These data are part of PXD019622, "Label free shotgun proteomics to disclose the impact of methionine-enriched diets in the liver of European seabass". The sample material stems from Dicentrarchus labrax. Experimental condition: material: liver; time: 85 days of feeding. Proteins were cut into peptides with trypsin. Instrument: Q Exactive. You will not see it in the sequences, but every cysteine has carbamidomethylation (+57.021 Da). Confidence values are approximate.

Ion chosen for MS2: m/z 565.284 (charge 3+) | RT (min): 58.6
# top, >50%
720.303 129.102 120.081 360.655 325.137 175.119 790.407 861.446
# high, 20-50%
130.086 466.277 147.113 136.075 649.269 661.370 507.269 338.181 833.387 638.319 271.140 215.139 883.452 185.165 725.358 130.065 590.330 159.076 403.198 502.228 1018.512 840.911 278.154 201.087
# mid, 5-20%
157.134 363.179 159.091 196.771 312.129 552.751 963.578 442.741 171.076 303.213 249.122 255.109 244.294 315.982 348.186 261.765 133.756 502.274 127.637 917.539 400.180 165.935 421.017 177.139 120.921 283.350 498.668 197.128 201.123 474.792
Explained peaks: 147.113 y1 +K; 278.154 y2 +M; 590.330 y5 +AQL; 661.370 y6 +A; 790.407 y7 +E; 861.446 y8 +A; 159.076 b2 +AS; 649.269 b6; 325.137 b6^2; 720.303 b7 +A; 360.655 b7^2; 833.387 b8 +I; 552.751 b11^2 +AEA; 129.102 y1-H2O; 130.086 y1-NH3; 502.274 y4-NH3; 271.140 internal-AAQ; 400.180 internal-EAAQ
Suggested sequence: ASHTHDAIAEAAQLMK
Match probability: 99%
Mods: none | Calculated monoisotopic mass: 1692.8254 Da | Explained intensity: 44% | Cleavages seen: 9 of 15 | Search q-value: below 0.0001 | Organism: Dicentrarchus labrax